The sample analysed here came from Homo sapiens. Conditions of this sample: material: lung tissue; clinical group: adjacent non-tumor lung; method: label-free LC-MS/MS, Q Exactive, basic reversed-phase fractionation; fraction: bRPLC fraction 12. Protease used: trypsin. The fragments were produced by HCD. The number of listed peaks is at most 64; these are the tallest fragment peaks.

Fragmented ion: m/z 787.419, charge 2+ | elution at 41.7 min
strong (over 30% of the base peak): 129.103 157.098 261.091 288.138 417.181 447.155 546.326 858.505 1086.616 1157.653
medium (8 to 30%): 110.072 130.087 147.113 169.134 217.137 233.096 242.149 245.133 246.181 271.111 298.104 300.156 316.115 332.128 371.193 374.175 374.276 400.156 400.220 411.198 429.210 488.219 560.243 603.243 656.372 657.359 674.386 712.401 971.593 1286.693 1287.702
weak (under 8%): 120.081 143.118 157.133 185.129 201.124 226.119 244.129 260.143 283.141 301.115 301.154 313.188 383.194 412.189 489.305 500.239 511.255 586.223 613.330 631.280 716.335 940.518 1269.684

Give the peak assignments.
129.103 is a1, 130.087 is y1-NH3, 147.113 is y1, 157.098 is b1, 157.133 is int IA-CO, 185.129 is int IA, 233.096 is int ME-CO, 242.149 is int IQ, 244.129 is int DK, 246.181 is y2, 260.143 is a2, 261.091 is int ME, 288.138 is b2, 298.104 is int EAD-H2O, 300.156 is int ADI, 301.115 is int QGD, 313.188 is int AIQ, 316.115 is int EAD, 332.128 is int MEA, 371.193 is int ADIA, 374.276 is y3, 400.220 is int GDKV, 417.181 is b3, 429.210 is int QGDK, 447.155 is int MEAD, 488.219 is b4, 489.305 is y4, 546.326 is y5, 603.243 is b5, 656.372 is y6-H2O, 657.359 is y6-NH3, 674.386 is y6, 716.335 is b6, 858.505 is y8, 971.593 is y9, 1086.616 is y10, 1157.653 is y11, 1269.684 is y12-NH3, 1286.693 is y12, 1287.702 is y12 M+1

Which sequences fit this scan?
1. [Carbamyl]-LMEADIAIQGDKVK	0.99

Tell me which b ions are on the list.
b1, b2, b3, b4, b5 and b6.

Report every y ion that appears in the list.
y1, y2, y3, y4, y5, y6, y8, y9, y10, y11 and y12.

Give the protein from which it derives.
Spectrin beta chain, erythrocytic (SPTB, P11277), residues 572 to 585.

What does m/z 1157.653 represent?
The peak at m/z 1157.653 comes from y11, that is, the last 11 residues (ADIAIQGDKVK), charge 1+.